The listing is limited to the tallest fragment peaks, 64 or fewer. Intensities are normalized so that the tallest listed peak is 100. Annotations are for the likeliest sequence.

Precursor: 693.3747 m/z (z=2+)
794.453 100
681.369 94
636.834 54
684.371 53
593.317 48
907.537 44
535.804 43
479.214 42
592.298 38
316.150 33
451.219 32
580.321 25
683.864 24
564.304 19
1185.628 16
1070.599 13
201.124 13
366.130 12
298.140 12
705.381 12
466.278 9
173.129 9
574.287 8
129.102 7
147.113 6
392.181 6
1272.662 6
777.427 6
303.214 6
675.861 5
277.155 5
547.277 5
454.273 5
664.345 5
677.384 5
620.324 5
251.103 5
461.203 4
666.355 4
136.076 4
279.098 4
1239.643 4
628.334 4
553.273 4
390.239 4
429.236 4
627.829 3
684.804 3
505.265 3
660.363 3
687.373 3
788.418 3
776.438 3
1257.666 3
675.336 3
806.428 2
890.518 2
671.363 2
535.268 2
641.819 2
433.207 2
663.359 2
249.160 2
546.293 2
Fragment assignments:
| m/z | ion |
|---|---|
| 147.113 | y1 +K |
| 303.214 | y2 +R |
| 466.278 | y3 +Y |
| 580.321 | y4 +N |
| 681.369 | y5 +T |
| 794.453 | y6 +L |
| 907.537 | y7 +L |
| 454.273 | y7^2+ |
| 1070.599 | y8 +Y |
| 535.804 | y8^2+ |
| 1185.628 | y9 +D |
| 593.317 | y9^2+ |
| 1272.662 | y10 +S |
| 636.834 | y10^2+ |
| 201.124 | b2 +LS |
| 316.150 | b3 +D |
| 479.214 | b4 +Y |
| 592.298 | b5 +L |
| 705.381 | b6 +L |
| 806.428 | b7 +T |
| 1239.643 | b10 +NYR |
| 620.324 | b10^2+ |
| 129.102 | y1-H2O |
| 663.359 | y5-H2O |
| 664.345 | y5-NH3 |
| 776.438 | y6-H2O |
| 777.427 | y6-NH3 |
| 890.518 | y7-NH3 |
| 627.829 | y10-H2O^2+ |
| 298.140 | b3-H2O |
| 461.203 | b4-H2O |
| 574.287 | b5-H2O |
| 687.373 | b6-H2O |
| 788.418 | b7-H2O |
| 173.129 | a2 |
| 451.219 | a4 |
| 564.304 | a5 |
| 677.384 | a6 |
| 684.371 | prec-H2O^2+ |
| 249.160 | internal YL-CO |
| 251.103 | internal DY-CO |
| 277.155 | internal YL |
| 279.098 | internal DY |
| 366.130 | internal SDY |
| 390.239 | internal YLL |
| 392.181 | internal DYL |
| 505.265 | internal DYLL |
| 136.076 | imm(Y) |
| 628.334 | y10-H2O^2+ iso1 |
Matches:
1. LSDYLLTNYRK (99%)
Mods: none; Theoretical neutral mass: 1384.7351 Da; Cleavages seen: 10 of 10

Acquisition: Experimental condition: run type: standard. Ion dissociation was performed by HCD. Origin: chemical peptide synthesis.